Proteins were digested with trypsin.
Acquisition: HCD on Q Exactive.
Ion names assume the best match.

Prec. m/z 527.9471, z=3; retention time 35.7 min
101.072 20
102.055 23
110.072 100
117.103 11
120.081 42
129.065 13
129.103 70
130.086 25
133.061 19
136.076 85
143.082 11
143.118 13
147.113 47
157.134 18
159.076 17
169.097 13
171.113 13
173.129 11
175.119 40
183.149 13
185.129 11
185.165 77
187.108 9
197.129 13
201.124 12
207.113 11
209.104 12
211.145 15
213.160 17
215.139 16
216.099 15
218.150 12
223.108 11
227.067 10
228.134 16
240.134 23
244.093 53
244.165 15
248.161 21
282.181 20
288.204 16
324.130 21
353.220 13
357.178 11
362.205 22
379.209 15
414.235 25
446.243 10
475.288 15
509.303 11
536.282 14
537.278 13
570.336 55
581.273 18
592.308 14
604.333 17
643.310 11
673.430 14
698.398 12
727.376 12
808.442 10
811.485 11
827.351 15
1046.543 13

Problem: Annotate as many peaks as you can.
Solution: y1 +K = 147.113, y2 +T = 248.161, y3 +N = 362.205, y4 +I = 475.288, y5 +E = 604.333, y9 = 1046.543, y10^2 +H = 592.308, b2 +LV = 213.160, b5 +DAH = 536.282, y1-H2O = 129.103, y1-NH3 = 130.086, y7-H2O^2 = 414.235, a2 = 185.165, int. DAH = 324.130, int. EIN = 357.178, Imm-Q = 101.072, Imm-E = 102.055, Imm-H = 110.072

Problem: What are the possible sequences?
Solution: LVDAHNSQIEINTK
Confidence: 99%
Alternatives: none close

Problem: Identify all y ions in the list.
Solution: y1, y2, y3, y4, y5, y9 and y10.

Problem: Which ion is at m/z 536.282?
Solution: Ion: b5. m/z: 536.282. Corresponds to the first 5 residues (LVDAH), charge 1+.

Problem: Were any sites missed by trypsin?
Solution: Count: 0.

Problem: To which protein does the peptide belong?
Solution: SD01615p (CG11706, Q961S8), residues 128 to 141; number of other genes with the same peptide: 1.